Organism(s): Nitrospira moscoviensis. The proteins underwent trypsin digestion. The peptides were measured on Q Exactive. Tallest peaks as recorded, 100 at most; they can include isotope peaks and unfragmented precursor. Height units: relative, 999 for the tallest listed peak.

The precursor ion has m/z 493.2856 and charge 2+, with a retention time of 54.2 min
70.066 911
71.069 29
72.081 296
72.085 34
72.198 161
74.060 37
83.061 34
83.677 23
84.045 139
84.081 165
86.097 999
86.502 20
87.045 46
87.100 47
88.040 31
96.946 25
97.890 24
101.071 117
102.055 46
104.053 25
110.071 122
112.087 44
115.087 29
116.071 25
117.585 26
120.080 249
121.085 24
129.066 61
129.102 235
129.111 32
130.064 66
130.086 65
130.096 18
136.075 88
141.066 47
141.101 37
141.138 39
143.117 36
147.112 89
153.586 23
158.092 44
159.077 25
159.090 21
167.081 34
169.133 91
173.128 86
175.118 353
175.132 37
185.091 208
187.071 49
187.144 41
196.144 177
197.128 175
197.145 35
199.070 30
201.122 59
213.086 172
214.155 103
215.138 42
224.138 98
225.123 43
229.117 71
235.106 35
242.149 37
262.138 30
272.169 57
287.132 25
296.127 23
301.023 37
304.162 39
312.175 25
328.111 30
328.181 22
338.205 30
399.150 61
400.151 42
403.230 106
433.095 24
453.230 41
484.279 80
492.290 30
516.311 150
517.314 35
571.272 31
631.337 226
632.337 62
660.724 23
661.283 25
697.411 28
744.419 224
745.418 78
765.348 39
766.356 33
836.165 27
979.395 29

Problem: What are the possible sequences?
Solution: QLLDIVER
ID confidence: 0.99

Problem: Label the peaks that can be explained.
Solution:
175.118,y1
304.162,y2
403.230,y3
516.311,y4
631.337,y5
744.419,y6
242.149,b2
158.092,y1-NH3
287.132,y2-NH3
224.138,b2-H2O
225.123,b2-NH3
338.205,b3-NH3
453.230,b4-NH3
101.071,a1
214.155,a2
484.279,precursor-H2O^2+
72.081,imm V
84.045,imm E-H2O
86.097,imm L/I
88.040,imm D
102.055,imm E
112.087,imm R-NH3
87.100,imm L/I M+1
517.314,y4 M+1
632.337,y5 M+1
745.418,y6 M+1

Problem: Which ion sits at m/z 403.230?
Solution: The peak at m/z 403.230 comes from y3, that is, the last 3 residues (VER), charge 1+.